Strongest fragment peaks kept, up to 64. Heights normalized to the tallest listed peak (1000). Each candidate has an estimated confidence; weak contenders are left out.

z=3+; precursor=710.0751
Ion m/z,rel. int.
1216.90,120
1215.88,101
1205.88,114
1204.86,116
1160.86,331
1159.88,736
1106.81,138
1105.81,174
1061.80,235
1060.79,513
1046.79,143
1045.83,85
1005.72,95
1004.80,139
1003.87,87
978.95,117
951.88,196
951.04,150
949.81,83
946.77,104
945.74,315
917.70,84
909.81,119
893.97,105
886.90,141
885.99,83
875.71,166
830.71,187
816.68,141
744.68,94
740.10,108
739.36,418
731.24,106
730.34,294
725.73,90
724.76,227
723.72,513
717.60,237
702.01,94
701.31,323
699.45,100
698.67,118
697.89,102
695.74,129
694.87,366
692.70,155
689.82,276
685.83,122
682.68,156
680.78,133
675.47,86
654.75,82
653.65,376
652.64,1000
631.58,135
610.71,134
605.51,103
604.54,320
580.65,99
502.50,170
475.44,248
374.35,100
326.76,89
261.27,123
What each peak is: [(652.64, "y(6)"), (723.72, "y(7)"), (739.36, "b(13)^2"), (653.65, "y(6) iso1"), (724.76, "y(7) iso1"), (502.50, "b(9)^2"), (951.04, "y(17)^2"), (886.90, "y(16)^2"), (610.71, "b(11)^2 or y(11)-H2O^2"), (893.97, "b(16)^2"), (326.76, "y(6)^2")]
Sequence: LNELLLHGIDTWAPVLPVK, fairly high, 90%
Modifications: none; Formula: C101H162N24O26; Bonds covered: 6 of 18; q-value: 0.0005; Measured neutral mass: 2127.203 Da; Order not shown by the fragments: L1-N2, L4-I9, D10-W12, P14-L16, P17-K19

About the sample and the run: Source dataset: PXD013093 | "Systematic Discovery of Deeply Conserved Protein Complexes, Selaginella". Species of origin: Selaginella moellendorffii. Conditions of this sample: run type: fraction series; material: green tissue; extract: native protein extract, size exclusion chromatography; fraction: SEC fraction 23. The proteins underwent trypsin digestion. Data were collected on Orbitrap Fusion Lumos. MS2 resolution: low (0.5 m/z tolerance).